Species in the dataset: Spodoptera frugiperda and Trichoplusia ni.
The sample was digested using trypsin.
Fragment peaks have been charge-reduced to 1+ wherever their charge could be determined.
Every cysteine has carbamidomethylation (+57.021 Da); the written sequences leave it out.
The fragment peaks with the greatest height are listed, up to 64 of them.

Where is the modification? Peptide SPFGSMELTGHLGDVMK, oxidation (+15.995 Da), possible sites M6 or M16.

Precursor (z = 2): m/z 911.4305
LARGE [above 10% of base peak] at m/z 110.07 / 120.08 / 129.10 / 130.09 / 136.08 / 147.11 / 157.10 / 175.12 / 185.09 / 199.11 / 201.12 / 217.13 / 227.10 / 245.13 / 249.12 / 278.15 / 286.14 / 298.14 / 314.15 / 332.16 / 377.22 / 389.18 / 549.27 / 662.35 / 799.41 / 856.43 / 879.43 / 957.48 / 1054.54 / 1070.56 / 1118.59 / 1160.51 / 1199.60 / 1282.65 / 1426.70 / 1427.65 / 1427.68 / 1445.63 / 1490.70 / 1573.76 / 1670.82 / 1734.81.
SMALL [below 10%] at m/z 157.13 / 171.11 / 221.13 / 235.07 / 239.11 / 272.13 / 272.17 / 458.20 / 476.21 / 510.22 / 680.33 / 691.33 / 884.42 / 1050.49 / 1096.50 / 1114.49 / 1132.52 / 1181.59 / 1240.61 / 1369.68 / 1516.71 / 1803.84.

The residue carrying it is M6: SPFGSM(+15.99)ELTGHLGDVMK. Looking at y2+ at 278.15, y5+ at 549.27 and y9+ at 957.48, the match is with M6, not with M16.

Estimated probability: 0.99
Ions assigned: 147.11 is y1+ +K; 278.15 is y2+ +M; 377.22 is y3+ +V; 549.27 is y5+ +GD; 662.35 is y6+ +L; 799.41 is y7+ +H; 856.43 is y8+ +G; 957.48 is y9+ +T; 1070.56 is y10+ +L; 1199.60 is y11+ +E; 1490.70 is y14+ +GSM(+15.99); 1734.81 is y16+ +PF; 185.09 is b2+ +SP; 332.16 is b3+ +F; 389.18 is b4+ +G; 476.21 is b5+ +S; 1160.51 is b11+; 1445.63 is b14+ +LGD; 129.10 is y1-H2O+; 130.09 is y1-NH3+; 1181.59 is y11-H2O+; 1369.68 is y13-CH4SO+; 1426.70 is y14-CH4SO+; 1573.76 is y15-CH4SO+; 1670.82 is y16-CH4SO+; 314.15 is b3-H2O+; 458.20 is b5-H2O+; 157.10 is a2+; 1132.52 is a11+; 879.43 is precursor-CH4SO++; 171.11 is internal-LG; 217.13 is internal-PF-CO; 235.07 is internal-SM(+15.99); 245.13 is internal-PF; 272.13 is internal-GDV; 286.14 is internal-LGD; 110.07 is imm. H; 120.08 is imm. F